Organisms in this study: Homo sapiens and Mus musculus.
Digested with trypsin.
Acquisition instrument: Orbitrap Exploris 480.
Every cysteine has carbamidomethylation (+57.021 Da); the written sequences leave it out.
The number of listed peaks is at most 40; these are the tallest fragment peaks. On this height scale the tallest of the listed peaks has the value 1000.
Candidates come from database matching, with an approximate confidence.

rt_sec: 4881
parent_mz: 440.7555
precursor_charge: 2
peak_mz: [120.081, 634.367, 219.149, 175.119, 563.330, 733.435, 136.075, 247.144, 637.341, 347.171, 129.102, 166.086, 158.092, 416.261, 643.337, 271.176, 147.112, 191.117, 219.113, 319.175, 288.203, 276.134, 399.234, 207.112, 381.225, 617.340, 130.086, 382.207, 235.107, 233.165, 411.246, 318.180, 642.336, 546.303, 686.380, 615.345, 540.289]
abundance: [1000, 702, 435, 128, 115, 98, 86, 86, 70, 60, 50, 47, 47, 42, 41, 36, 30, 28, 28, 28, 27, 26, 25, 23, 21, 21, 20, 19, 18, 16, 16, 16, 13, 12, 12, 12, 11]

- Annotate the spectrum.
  [(175.119, "y1"), (288.203, "y2"), (416.261, "y3"), (563.330, "y4"), (634.367, "y5"), (733.435, "y6"), (247.144, "b2"), (318.180, "b3"), (158.092, "y1-NH3"), (271.176, "y2-NH3"), (399.234, "y3-NH3"), (546.303, "y4-NH3"), (617.340, "y5-NH3"), (219.149, "a2"), (191.117, "internal AF-CO"), (219.113, "internal AF"), (276.134, "internal FQ"), (347.171, "internal AFQ"), (120.081, "imm. F")]

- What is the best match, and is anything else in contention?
  FVAFQLR, probability 0.99